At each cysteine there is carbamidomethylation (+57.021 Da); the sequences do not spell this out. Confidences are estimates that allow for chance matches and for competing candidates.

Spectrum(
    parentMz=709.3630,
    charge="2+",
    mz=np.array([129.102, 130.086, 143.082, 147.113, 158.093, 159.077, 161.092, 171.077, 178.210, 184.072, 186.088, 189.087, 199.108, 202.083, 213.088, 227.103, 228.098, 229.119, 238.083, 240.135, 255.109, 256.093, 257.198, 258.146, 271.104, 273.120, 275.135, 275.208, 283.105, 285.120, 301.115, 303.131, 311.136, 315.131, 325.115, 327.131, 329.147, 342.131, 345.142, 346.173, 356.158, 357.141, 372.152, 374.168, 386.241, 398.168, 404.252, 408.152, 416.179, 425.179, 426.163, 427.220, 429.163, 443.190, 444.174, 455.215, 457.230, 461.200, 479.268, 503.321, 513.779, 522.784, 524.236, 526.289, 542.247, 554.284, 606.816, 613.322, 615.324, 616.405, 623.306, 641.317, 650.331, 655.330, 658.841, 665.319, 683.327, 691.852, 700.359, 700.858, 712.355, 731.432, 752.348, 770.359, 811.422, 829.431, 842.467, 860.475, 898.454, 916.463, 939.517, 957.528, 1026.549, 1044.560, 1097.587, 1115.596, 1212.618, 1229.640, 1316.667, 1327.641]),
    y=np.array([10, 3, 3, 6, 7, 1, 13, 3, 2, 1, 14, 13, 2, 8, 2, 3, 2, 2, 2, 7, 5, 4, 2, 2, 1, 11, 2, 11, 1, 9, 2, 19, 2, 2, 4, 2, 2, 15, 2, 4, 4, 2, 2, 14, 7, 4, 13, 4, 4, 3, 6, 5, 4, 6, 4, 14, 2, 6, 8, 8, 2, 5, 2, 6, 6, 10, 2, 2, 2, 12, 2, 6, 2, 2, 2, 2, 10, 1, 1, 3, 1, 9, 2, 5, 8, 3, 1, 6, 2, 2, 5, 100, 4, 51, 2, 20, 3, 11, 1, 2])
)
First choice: unidentified

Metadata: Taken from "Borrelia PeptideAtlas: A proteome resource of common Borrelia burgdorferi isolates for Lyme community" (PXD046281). Species of origin: Borreliella burgdorferi. The sample: run type: fraction series; strain: B31-5A4; extract: total proteome, high pH reversed-phase fractionation; fraction: fraction 7.